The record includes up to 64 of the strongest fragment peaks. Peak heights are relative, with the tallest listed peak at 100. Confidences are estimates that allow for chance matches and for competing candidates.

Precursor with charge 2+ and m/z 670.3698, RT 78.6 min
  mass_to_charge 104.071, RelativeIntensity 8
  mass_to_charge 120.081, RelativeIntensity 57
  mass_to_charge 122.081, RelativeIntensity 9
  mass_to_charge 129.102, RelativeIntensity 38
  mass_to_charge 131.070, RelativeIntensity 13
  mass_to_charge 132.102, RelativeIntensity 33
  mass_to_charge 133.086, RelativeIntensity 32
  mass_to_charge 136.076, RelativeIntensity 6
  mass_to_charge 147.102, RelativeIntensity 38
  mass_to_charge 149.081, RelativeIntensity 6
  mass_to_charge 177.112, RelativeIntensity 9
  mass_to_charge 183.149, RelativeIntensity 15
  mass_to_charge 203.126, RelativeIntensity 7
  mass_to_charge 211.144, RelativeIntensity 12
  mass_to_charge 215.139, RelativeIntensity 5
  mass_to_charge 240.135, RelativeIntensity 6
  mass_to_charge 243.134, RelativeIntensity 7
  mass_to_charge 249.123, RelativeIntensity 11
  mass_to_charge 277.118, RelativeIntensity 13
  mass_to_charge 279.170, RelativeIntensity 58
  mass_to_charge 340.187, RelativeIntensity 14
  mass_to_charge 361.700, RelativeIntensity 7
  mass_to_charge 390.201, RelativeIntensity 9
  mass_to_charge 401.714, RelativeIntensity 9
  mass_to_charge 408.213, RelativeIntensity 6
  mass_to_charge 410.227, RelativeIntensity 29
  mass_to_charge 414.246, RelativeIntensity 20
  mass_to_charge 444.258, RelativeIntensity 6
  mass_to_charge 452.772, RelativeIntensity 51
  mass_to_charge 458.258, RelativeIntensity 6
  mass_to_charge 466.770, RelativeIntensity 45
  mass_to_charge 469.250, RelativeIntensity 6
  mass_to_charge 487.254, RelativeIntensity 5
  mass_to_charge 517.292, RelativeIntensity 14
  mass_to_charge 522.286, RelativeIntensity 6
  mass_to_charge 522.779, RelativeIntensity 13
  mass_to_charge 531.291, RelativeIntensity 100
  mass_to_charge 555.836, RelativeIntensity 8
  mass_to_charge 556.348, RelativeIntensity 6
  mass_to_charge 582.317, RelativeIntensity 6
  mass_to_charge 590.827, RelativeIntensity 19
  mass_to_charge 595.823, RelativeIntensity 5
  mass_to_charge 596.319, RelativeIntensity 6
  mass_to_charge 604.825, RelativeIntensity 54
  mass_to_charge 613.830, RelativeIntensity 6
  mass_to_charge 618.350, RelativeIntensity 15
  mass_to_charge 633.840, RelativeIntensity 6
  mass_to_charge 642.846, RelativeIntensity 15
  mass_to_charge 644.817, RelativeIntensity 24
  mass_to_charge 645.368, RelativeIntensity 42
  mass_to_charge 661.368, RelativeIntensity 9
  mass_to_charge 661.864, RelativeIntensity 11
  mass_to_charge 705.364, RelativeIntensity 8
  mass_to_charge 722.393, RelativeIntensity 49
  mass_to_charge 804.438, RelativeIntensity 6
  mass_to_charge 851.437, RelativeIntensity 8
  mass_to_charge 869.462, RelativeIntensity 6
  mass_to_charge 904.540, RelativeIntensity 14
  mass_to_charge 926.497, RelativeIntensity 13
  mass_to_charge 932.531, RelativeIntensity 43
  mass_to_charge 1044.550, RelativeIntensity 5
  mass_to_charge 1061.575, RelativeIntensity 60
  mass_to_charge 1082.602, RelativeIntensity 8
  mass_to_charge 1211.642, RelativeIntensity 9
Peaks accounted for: 120.081 = imm(F); 132.102 = y1; 183.149 = int(PI-CO); 211.144 = int(PI); 215.139 = int(IE-CO); 240.135 = b2-H2O; 243.134 = int(IE); 249.123 = int(EF-CO); 277.118 = int(EF); 279.170 = y2; 340.187 = int(PIE); 361.700 = b6^2+; 390.201 = y3-H2O; 401.714 = b7-NH3^2+; 408.213 = y3; 410.227 = b7^2+; 414.246 = b3; 458.258 = b8-NH3^2+; 466.770 = b8^2+; 487.254 = int(PIEF); 522.286 = b9-H2O^2+; 522.779 = b9-NH3^2+; 531.291 = b9^2+; 595.823 = b10-H2O^2+; 604.825 = b10^2+; 618.350 = y5; 661.368 = precursor-H2O^2+; 661.864 = precursor-NH3^2+; 705.364 = b6-NH3; 722.393 = b6; 904.540 = a8; 926.497 = y8; 932.531 = b8; 1044.550 = b9-NH3; 1061.575 = b9; 1082.602 = y9; 1211.642 = y10
Assignment: KERPPNPIEFL, probability 99%
Cleavages seen: 8 of 10
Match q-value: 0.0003
Protein: Protein dpy-30 homolog (DPY30, Q9C005)
Organism: Homo sapiens
Order taken from the database: P4-N6

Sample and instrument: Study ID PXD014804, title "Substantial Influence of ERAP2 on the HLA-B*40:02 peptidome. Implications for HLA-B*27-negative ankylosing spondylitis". Species sampled: Homo sapiens. Experimental condition: strain: HMy2.C1R transfected with HLA-B*40:02; material: B lymphoblastoid cells; extract: HLA class I-bound peptides (W6/32 immunoaffinity, acid elution). No enzymatic digestion preceded the measurement of these peptides. Precursors were fragmented using HCD; instrument: Q Exactive.